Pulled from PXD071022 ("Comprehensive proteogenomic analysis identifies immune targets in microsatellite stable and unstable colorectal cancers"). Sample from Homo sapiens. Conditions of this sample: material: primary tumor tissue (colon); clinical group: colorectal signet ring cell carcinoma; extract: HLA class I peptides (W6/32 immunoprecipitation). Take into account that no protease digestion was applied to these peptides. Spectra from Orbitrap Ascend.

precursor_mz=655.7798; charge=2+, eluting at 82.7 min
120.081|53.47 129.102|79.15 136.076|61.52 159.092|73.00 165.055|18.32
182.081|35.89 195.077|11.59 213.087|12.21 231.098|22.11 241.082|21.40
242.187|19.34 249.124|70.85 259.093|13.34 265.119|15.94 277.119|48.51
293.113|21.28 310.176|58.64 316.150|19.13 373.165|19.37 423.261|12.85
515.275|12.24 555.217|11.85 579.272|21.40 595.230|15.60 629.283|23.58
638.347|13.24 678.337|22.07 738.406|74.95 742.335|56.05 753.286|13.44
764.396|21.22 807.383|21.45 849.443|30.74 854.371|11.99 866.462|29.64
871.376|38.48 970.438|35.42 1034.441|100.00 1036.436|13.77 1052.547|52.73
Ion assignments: 120.08: Imm-F; 136.08: Imm-Y; 159.09: Imm-W; 249.12: a2; 265.12: int EY-CO; 277.12: b2; 293.11: int EY; 515.28: y4-CH4SO; 579.27: y4; 678.34: y5-CH4SO; 742.34: y5; 807.38: y6-CH4SO; 871.38: y6; 970.44: y7-CH4SO; 1034.44: y7
Top hit: FEYEYAM(+15.99)RW
Posterior probability: 0.98
Mods: oxidation on M7
Calculated monoisotopic mass: 1309.5438 Da
Explained intensity: 50%
Species: Homo sapiens
Residues whose order the peaks leave open: F1-E2, A6-W9
Further peaks fit a co-eluting peptide: EEWQSEVLKY, 2+, precursor 655.82. Ions: 182.08: y1; 259.09: b2; 310.18: y2; 423.26: y3; 738.41: y6; 866.46: y7; 1052.55: y8